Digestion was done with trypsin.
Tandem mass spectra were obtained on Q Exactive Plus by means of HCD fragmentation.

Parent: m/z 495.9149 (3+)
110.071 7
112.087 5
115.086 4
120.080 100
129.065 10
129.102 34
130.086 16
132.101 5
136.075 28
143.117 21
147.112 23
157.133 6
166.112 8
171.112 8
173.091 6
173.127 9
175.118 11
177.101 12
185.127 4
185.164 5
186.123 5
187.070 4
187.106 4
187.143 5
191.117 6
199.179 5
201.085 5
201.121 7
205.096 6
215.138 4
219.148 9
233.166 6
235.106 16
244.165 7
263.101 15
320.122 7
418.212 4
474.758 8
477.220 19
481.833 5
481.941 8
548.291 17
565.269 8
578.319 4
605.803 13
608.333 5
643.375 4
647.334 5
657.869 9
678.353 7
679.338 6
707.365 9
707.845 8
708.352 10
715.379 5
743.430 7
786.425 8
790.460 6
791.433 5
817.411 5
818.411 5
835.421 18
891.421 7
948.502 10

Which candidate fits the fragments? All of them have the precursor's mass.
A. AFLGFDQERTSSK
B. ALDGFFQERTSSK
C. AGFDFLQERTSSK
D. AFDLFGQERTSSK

Candidate C. Compare the matched b and y ions: 6 for A, 7 for B, 12 for C and 6 for D.

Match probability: 0.99
Explained peaks: 112.087 [imm. R-17]; 120.080 [imm. F]; 129.065 [b(2)]; 129.102 [y(1)-18]; 130.086 [y(1)-17]; 147.112 [y(1)]; 320.122 [internal GFD]; 418.212 [y(7)^2]; 474.758 [y(8)^2]; 548.291 [y(9)^2]; 578.319 [y(5)]; 605.803 [y(10)^2]; 679.338 [y(11)^2]; 707.365 [y(6)]; 707.845 [y(12)^2]; 708.352 [y(12)^2 isotope]; 817.411 [y(7)-18]; 818.411 [y(7)-18 isotope]; 835.421 [y(7)]; 948.502 [y(8)]